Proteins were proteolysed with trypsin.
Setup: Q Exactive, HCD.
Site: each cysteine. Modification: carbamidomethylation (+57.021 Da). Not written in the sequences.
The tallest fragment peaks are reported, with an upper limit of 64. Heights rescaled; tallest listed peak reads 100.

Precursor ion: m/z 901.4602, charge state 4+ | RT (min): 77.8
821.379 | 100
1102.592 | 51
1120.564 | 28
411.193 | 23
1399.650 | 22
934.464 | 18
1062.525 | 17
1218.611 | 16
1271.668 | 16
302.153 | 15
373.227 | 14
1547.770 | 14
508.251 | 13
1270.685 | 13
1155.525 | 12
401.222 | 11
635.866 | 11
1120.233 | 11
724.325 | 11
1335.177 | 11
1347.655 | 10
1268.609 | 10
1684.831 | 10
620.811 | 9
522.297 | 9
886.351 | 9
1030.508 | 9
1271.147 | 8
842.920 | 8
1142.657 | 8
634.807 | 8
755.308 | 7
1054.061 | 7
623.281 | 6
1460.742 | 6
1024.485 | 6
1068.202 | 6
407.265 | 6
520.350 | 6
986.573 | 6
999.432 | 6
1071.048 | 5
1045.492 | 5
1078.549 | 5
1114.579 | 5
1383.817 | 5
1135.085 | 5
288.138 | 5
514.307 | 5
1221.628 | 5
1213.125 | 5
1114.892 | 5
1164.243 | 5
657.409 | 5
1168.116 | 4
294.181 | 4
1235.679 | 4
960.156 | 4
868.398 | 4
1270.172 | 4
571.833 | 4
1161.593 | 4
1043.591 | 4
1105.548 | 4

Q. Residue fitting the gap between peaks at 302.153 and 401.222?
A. The separation is 99.069, consistent with valine (V) at residue mass 99.068.

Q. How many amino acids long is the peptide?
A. Length: 32 residues.

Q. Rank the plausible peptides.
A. LMGVLPDHQNYMPPVLIHSLEGVQLPTDFDAR (prob. 99%)

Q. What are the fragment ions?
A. 288.14 int(MGV), 294.18 int(PPV), 302.15 b3, 373.23 a4, 401.22 b4, 407.27 int(PPVL), 411.19 y7++, 508.25 y4, 514.31 b5, 520.35 int(PPVLI), 623.28 y5, 634.81 b11++, 657.41 int(PPVLIH), 724.33 y6, 755.31 int(PDHQNY), 821.38 y7, 842.92 y15++, 934.46 y8, 1030.51 y27+++, 1045.49 y9-NH3, 1054.06 y19++, 1062.53 y9, 1068.20 y28+++, 1102.59 y20++, 1105.55 b10, 1120.23 y30+++, 1120.56 y30+++ isotope, 1161.59 y10, 1168.12 y21++, 1218.61 y11, 1221.63 b22++, 1268.61 b11, 1271.15 b23++, 1335.18 b24++, 1347.66 y12, 1399.65 b12, 1460.74 y13, 1547.77 y14, 1684.83 y15

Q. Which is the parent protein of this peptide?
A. Peptidase C1A papain C-terminal domain-containing protein (PSYICH_LOCUS7939, A0A9P0G9G2), residues 59 to 90.

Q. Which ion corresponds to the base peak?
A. m/z 821.379 is assigned as y7, that is, the last 7 residues (PTDFDAR), charge 1+.

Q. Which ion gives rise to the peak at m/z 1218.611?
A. The ion at m/z 1218.611 is y11, corresponding to the last 11 residues (GVQLPTDFDAR), charge 1+.